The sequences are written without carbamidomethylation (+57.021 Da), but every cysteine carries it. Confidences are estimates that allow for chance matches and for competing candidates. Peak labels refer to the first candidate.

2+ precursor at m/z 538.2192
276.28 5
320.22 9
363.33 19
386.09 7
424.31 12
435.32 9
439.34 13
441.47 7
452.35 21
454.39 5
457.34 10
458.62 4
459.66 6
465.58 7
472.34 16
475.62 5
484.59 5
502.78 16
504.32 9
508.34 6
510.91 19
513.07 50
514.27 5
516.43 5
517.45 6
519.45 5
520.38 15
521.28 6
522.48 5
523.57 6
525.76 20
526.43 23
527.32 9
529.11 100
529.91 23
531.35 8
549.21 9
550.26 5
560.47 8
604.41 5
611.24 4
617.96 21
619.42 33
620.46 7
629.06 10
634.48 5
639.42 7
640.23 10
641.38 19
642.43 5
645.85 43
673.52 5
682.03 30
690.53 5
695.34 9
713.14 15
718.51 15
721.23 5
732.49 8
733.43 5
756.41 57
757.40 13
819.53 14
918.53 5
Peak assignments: {"y2": 276.28, "b3": 320.22, "y3": 363.33, "b4": 435.32, "y7(2+)": 452.35, "y4-18": 508.34, "y4": 526.43, "y4 13C": 527.32, "prec-18(2+)": 529.11, "y5": 641.38, "y5 13C": 642.43, "b6-18": 695.34, "b6": 713.14, "y6": 756.41, "y6 13C": 757.40}
Candidate peptides:
* DGFDDYSTR (prob. 99%)
Calculated monoisotopic mass: 1074.4254 Da | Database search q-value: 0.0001 | Taxon: Magallana gigas | Observed mass: 1074.424 Da

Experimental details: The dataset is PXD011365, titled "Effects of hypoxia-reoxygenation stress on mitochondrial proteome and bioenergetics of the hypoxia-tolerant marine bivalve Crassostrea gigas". Taxon: Magallana gigas. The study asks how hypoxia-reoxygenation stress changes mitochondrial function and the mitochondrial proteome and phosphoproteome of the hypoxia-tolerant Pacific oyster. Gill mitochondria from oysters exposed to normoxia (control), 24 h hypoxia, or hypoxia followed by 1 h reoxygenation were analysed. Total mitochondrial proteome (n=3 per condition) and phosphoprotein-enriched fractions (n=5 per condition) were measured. Sample details: material: gill mitochondria; extract: phosphoprotein-enriched mitochondrial proteins. The proteins underwent trypsin digestion. Fragment masses are of low resolution, good to about 0.5 m/z.